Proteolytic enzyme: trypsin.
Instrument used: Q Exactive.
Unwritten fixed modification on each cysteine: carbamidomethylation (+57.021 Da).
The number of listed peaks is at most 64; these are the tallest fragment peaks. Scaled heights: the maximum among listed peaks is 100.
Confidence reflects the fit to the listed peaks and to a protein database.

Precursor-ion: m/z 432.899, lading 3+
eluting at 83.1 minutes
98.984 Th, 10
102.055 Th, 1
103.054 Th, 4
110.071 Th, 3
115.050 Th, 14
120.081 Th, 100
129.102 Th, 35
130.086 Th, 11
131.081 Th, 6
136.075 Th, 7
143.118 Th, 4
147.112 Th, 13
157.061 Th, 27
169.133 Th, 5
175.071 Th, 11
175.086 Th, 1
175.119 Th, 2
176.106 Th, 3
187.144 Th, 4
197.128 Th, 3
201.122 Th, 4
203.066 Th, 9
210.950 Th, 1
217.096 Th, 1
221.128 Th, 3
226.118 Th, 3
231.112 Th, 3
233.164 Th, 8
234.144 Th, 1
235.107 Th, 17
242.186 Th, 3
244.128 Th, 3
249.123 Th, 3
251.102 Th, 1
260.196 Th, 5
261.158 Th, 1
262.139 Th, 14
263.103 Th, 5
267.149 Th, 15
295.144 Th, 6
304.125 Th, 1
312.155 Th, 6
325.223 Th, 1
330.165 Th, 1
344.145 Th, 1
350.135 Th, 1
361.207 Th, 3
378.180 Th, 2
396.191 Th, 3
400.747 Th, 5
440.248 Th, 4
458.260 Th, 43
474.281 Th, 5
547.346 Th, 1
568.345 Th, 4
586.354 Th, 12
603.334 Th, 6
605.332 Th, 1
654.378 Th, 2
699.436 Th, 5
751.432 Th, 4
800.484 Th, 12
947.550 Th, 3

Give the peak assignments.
{"y1 +K": 147.112, "y2 +D": 262.139, "y3 +V": 361.207, "y4 +P": 458.260, "y5 +K": 586.354, "y6 +L": 699.436, "y7 +T": 800.484, "y7^2+": 400.747, "y8 +F": 947.550, "y8^2+": 474.281, "y10^2+ +DF": 605.332, "b2 +SD": 203.066, "b3 +F": 350.135, "y1-H2O": 129.102, "y1-NH3": 130.086, "y2-H2O": 244.128, "y4-H2O": 440.248, "y5-H2O": 568.345, "a2": 175.071, "PV-CO internal": 169.133, "PV internal": 197.128, "FT-CO internal": 221.128, "FT-H2O internal": 231.112, "DF-CO internal": 235.107, "LK internal": 242.186, "FT internal": 249.123, "DF internal": 263.103, "FF-CO internal": 267.149, "FF internal": 295.144, "PVD internal": 312.155, "KPV internal": 325.223, "FFT-H2O internal": 378.180, "FFT internal": 396.191, "imm F": 120.081}

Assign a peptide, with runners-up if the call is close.
SDFFTLKPVDK 0.99

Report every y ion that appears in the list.
y1, y2, y3, y4, y5, y6, y7, y8 and y10.

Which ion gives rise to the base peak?
Identity of m/z 120.081: imm F - the immonium ion of phenylalanine.

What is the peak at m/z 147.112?
m/z 147.112 is y1: the last residue (K), charge 1+.

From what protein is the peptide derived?
SHSP domain-containing protein (MEDL_23235, A0A8S3RLT0), residues 66 to 76.